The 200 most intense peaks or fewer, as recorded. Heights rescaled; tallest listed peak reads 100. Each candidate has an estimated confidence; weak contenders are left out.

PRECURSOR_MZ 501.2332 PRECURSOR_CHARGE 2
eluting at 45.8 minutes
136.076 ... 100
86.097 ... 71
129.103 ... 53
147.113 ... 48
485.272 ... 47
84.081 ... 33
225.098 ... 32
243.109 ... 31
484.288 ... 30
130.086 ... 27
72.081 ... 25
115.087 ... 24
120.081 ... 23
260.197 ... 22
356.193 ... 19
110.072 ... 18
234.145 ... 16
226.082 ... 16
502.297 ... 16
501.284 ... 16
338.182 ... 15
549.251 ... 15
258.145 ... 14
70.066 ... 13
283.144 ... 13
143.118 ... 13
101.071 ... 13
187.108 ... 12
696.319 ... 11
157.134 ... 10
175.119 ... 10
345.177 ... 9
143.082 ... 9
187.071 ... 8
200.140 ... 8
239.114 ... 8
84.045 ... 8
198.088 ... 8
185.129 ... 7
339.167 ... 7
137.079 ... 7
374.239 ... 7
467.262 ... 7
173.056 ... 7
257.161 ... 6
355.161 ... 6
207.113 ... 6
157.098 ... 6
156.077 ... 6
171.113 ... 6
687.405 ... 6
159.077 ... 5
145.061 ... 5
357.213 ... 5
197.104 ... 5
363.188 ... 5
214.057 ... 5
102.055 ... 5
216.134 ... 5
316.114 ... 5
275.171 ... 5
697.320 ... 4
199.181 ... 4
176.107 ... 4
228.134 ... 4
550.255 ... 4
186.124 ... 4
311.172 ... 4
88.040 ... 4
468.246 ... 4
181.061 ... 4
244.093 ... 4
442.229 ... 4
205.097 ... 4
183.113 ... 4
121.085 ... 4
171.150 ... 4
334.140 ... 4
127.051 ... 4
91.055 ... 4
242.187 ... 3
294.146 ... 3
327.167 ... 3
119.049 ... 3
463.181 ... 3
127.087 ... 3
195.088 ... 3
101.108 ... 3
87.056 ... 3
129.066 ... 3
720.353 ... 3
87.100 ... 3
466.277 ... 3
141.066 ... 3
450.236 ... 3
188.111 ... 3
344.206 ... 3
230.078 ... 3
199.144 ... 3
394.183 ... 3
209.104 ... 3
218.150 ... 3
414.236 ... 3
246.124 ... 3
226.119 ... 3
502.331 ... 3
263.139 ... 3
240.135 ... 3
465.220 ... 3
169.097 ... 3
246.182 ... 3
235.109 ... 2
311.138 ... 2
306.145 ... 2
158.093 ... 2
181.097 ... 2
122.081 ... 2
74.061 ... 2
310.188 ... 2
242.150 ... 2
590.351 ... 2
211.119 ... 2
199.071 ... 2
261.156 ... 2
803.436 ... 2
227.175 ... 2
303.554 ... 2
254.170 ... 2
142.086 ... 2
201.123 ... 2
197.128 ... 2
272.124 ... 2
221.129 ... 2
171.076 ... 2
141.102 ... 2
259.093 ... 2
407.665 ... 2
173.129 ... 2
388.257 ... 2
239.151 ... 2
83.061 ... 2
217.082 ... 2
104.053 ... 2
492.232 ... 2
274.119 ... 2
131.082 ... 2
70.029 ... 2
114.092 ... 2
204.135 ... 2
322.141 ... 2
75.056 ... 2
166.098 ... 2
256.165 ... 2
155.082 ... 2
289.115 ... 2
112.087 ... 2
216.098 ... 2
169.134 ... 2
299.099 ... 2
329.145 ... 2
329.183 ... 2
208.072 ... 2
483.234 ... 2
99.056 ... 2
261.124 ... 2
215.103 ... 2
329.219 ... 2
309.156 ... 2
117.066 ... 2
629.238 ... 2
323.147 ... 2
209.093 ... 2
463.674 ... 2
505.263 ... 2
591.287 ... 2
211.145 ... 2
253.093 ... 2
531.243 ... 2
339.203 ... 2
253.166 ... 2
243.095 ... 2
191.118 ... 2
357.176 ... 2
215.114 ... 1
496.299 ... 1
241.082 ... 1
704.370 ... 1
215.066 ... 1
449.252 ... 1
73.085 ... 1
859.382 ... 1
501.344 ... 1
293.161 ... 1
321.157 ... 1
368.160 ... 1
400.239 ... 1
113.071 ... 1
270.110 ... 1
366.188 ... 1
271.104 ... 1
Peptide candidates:
1) AAYFGEESK (0.99)
Formula: C45H64N10O16 | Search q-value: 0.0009
Annotation:
imm E-18: 84.045
imm K-17: 84.081
imm K: 101.108
imm E: 102.055
a(2): 115.087
imm F: 120.081
imm F 13C: 121.085
y(1)-18: 129.103
y(1)-17: 130.086
imm Y: 136.076
imm Y 13C: 137.079
b(2): 143.082
y(1): 147.113
y(2)-18: 216.134
y(2): 234.145
b(3): 306.145
internal-GEE: 316.114
internal-FGE: 334.140
y(3)-18: 345.177
y(3): 363.188
internal-YFG: 368.160
internal-FGEE: 463.181
y(4): 492.232
y(5)-18: 531.243
y(5): 549.251
y(5) 13C: 550.255
y(6): 696.319
y(6) 13C: 697.320
y(7): 859.382

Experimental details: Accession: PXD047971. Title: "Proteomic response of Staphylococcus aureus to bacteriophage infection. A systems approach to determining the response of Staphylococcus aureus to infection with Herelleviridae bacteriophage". The sample comes from Staphylococcus aureus. Conditions of this sample: strain: SA191REV (sequence type 239); material: cells; medium: LB. Digestion of the proteins employed trypsin. Run on Q Exactive HF.